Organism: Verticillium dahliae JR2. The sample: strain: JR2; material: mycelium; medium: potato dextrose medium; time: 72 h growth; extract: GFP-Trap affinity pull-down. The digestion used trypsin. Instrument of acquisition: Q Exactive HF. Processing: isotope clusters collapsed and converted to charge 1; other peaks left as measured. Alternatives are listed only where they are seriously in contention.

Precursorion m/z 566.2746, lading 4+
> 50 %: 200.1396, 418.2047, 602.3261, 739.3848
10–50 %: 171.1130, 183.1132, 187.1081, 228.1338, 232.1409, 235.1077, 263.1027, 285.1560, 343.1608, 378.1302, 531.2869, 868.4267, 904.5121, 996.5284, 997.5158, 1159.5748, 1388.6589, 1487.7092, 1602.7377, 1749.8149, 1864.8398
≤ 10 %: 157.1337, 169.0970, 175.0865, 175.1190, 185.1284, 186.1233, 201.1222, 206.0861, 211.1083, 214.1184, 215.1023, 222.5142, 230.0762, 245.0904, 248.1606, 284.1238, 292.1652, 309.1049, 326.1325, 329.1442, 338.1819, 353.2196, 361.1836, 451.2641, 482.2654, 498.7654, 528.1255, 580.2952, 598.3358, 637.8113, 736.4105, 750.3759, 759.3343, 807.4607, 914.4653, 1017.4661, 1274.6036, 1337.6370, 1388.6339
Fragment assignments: y1+ 175.1190 | y2+ 232.1409 | y3+ 361.1836 | y4+ 418.2047 | y5+ 531.2869 | y6+ 602.3261 | y7+ 739.3848 | y8+ 868.4267 | y9+ 996.5284 | y9++ 498.7654 | y10+ 1159.5748 | y10++ 580.2952 | y11+ 1274.6036 | y11++ 637.8113 | y12+ 1388.6589 | y13+ 1487.7092 | y14+ 1602.7377 | y15+ 1749.8149 | y16+ 1864.8398 | b2+ 171.1130 | b3+ 285.1560 | int(AI-CO) 157.1337 | int(AI) 185.1284 | int(VN-CO) 186.1233 | int(DV-CO) 187.1081 | int(NI-CO) 200.1396 | int(VN) 214.1184 | int(DV) 215.1023 | int(NI) 228.1338 | int(ND) 230.0762 | int(DF-CO) 235.1077 | int(DF) 263.1027 | int(YK) 292.1652 | int(DVN) 329.1442 | int(NID) 343.1608 | int(DFD) 378.1302
Peptide call: AVNIDFDVNDYKEHAIGEGR 99%
PTMs: none
Molecular formula: C98H148N28O34
Calculated mass: 2261.0713 Da
Precursor mass error: -0.9 ppm
Order not shown by the fragments: A1-V2